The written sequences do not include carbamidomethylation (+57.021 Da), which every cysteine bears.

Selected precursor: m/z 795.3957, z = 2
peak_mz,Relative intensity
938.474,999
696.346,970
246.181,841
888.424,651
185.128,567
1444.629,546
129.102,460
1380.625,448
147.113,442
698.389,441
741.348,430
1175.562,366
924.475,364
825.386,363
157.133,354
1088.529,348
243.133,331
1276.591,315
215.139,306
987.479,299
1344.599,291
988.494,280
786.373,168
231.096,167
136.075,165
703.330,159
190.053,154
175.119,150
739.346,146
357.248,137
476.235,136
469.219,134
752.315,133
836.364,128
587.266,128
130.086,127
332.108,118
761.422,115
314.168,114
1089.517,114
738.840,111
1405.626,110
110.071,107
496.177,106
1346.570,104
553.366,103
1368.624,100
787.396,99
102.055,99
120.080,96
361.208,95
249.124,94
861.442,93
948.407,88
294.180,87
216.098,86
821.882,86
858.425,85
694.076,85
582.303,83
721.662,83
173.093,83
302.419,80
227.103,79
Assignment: LAETSTVFHQN[Deamidated]DVK
Probability: 0.98
Elemental formula: C69H108N18O25
Theoretical neutral mass: 1588.7733 Da
Error: +2.2 ppm
Share of listed intensity explained: 47%
Protein's organism: Homo sapiens
Measured neutral mass: 1588.777 Da
Stretches of unproven order: H9-Q10
Peak identities: immonium E at 102.055, immonium H at 110.071, immonium F at 120.080, y1-H2O+ at 129.102, y1-NH3+ at 130.086, y1+ at 147.113, a2+ at 157.133, b2+ at 185.128, y2+ at 246.181, b3+ at 314.168, y3+ at 361.208, y4+ at 476.235, internal-HQN[Deamidated]D at 496.177, y5-NH3+ at 587.266, y12++ at 703.330, y13++ at 738.840, y13++ isotope at 739.346, y6+ at 741.348, p-H2O++ at 786.373, y7+ at 888.424, y8+ at 987.479, y9+ at 1088.529, y10+ at 1175.562, y11+ at 1276.591, b12+ at 1344.599, y12+ at 1405.626

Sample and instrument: Sample: Homo sapiens. Sample details: method: Q Exactive, LC-MS/MS. Fragmentation by HCD.